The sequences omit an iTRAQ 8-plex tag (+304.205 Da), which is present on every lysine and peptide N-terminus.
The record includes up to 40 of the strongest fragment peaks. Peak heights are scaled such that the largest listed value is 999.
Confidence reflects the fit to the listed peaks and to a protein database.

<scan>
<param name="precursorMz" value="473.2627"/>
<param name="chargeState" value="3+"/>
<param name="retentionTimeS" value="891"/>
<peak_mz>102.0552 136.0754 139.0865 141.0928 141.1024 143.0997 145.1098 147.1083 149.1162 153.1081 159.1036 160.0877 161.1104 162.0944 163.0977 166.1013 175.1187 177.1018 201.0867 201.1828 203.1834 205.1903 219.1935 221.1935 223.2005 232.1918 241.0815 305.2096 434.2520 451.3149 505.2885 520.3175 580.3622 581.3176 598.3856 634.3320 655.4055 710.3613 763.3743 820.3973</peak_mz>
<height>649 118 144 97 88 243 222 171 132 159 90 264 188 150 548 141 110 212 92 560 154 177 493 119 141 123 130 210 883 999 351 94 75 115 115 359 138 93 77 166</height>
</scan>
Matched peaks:
* 102.06 = Imm-E
* 305.21 = tag ion
* 434.25 = b1
* 451.31 = y1
* 505.29 = b2
* 598.39 = y2
* 634.33 = b3
* 655.41 = y3
* 763.37 = b4
* 820.40 = b5
Leading candidate: EAEEGFK (confidence 0.99)
PTMs: only the fixed ones; Precursor mass error: -3.3 ppm; Matched intensity: 42%; Bond coverage: 6 of 6; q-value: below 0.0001; Neutral mass: 1416.766 Da

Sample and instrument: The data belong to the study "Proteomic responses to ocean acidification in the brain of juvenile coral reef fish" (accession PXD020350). The biological source of the sample is Acanthochromis polyacanthus. Recorded for this sample: material: whole brain; time: juvenile, 5 weeks old; extract: protein, tryptic peptides, SCX fractionated; mixed channels: control and elevated CO2 (short-term, long-term, inter-generational) for sensitive and tolerant parental phenotypes. Digested with trypsin. MS/MS acquired on Q Exactive HF.